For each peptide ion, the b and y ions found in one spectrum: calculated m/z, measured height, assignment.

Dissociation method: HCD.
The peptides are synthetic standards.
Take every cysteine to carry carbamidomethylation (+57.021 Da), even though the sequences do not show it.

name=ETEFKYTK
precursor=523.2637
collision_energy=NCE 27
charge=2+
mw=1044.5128
Mass  Relative intensity  ion
147.113  520  y1
231.098  330  b2
248.160  360  y2
343.697  230  y5^2+
360.140  120  b3
408.219  190  y6^2+
411.224  630  y3
458.742  840  y7^2+
507.209  50  b4
539.319  530  y4
635.304  40  b5
686.387  910  y5
798.367  80  b6
815.430  1000  y6
899.415  230  b7
916.477  160  y7
$$$$

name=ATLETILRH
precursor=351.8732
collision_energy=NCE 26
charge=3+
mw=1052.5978
Mass  Relative intensity  ion
156.077  270  y1
173.092  230  b2
213.135  20  y3^2+
269.677  40  y4^2+
312.178  160  y2
320.200  140  y5^2+
384.722  260  y6^2+
425.262  490  y3
441.264  370  y7^2+
491.788  170  y8^2+
538.346  300  y4
639.394  1000  y5
768.436  720  y6
881.520  20  y7
$$$$

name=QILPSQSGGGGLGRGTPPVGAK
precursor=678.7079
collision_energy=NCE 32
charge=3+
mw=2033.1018
Mass  Relative intensity  ion
147.113  50  y1
218.150  30  y2
242.150  280  b2
275.171  100  y3
355.234  110  b3
471.293  20  y5
568.345  180  y6
612.346  20  y14^2+
640.857  90  y15^2+
684.373  190  y16^2+
726.414  20  y8
748.402  120  y17^2+
791.918  230  y18^2+
840.445  1000  y19^2+
896.987  250  y20^2+
939.537  20  y10
1223.686  20  y14
1280.707  30  y15
1367.739  40  y16
1582.830  10  y18
$$$$

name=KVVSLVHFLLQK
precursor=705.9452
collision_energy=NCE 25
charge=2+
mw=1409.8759
Mass  Relative intensity  ion
147.113  240  y1
228.171  210  b2
275.171  320  y2
327.239  330  b3
388.255  290  y3
414.271  100  b4
455.779  30  b8^2+
501.340  210  y4
512.321  100  b9^2+
527.355  330  b5
542.829  70  y9^2+
568.863  140  b10^2+
592.364  1000  y10^2+
626.424  460  b6
632.892  710  b11^2+
641.898  840  y11^2+
648.408  300  y5
763.482  270  b7
785.467  790  y6
884.535  650  y7
910.551  190  b8
997.619  220  y8
1023.635  320  b9
1084.651  750  y9
1136.719  490  b10
1183.720  910  y10
1264.778  190  b11
1282.788  280  y11
$$$$

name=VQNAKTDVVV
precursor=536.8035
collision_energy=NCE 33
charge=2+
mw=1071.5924
Mass  Relative intensity  ion
118.086  310  y1
217.155  310  y2
228.134  440  b2
342.177  130  b3
379.196  160  b7^2+
413.214  180  b4
428.730  100  b8^2+
478.264  30  b9^2+
541.309  50  b5
642.357  70  b6
660.393  50  y6
731.430  40  y7
757.384  620  b7
845.473  170  y8
856.452  1000  b8
955.521  130  b9
973.531  10  y9
$$$$

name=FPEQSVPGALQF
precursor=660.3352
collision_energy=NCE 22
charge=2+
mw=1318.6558
Mass  Relative intensity  ion
166.086  667  y1
294.145  333  y2
632.340  1000  y6
688.330  1000  b6
913.441  1000  b9
1026.526  667  b10
$$$$

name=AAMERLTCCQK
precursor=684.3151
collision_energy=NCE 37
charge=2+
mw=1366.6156
Mass  Relative intensity  ion
143.081  645  b2
147.113  957  y1
274.122  194  b3
275.171  215  y2
403.165  140  b4
435.202  602  y3
467.218  140  b8^2+
483.236  118  y7^2+
559.266  979  b5
595.233  452  y4
613.278  237  y9^2+
648.797  183  y10^2+
672.350  441  b6
696.280  215  y5
773.397  1000  b7
809.364  387  y6
933.428  1000  b8
965.466  269  y7
1093.459  688  b9
1221.517  419  b10
1225.549  237  y9
1296.586  108  y10
$$$$

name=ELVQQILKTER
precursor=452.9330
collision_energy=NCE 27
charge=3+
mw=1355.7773
Mass  Relative intensity  ion
175.119  90  y1
243.134  77  b2
267.156  64  y4^2+
304.162  26  y2
323.698  77  y5^2+
380.240  90  y6^2+
405.209  167  y3
444.269  372  y7^2+
508.298  808  y8^2+
533.304  167  y4
557.833  1000  y9^2+
614.375  51  y10^2+
646.388  192  y5
759.472  128  y6
887.531  103  y7
$$$$

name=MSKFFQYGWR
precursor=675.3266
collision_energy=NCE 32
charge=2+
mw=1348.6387
Mass  Relative intensity  ion
175.119  120  y1
219.080  50  b2
347.175  100  b3
361.198  40  y2
418.220  150  y3
494.243  230  b4
566.290  310  y8^2+
581.283  240  y4
609.806  190  y9^2+
641.312  30  b5
709.342  310  y5
769.370  10  b6
856.410  840  y6
1003.478  1000  y7
1131.573  110  y8
1218.605  120  y9
$$$$

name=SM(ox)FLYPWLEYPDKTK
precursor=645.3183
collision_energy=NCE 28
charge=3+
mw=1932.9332
Mass  Relative intensity  ion
147.113  40  y1
235.075  560  b2
248.160  50  y2
294.671  50  y5^2+
376.203  90  y6^2+
376.255  80  y3
382.143  240  b3
440.724  20  y7^2+
491.282  30  y4
495.227  120  b4
497.266  50  y8^2+
588.335  470  y5
590.306  50  y9^2+
638.832  1000  y10^2+
658.291  160  b5
720.364  590  y11^2+
751.398  310  y6
755.343  70  b6
776.906  170  y12^2+
850.440  560  y13^2+
880.441  350  y7
941.423  90  b7
993.525  220  y8
1054.507  20  b8
1179.604  70  y9
1183.549  30  b9
1276.657  280  y10
1439.721  30  y11
$$$$

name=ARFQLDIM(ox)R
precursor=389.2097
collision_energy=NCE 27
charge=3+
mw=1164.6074
Mass  Relative intensity  ion
175.119  90  y1
218.123  60  y3^2+
228.146  170  b2
252.140  80  b4^2+
275.636  20  y4^2+
308.682  20  b5^2+
322.154  320  y2
332.178  10  y5^2+
366.195  20  b6^2+
375.214  140  b3
435.238  420  y3
496.255  30  b8^2+
503.272  1000  b4
550.265  590  y4
616.357  90  b5
663.349  100  y5
731.383  170  b6
$$$$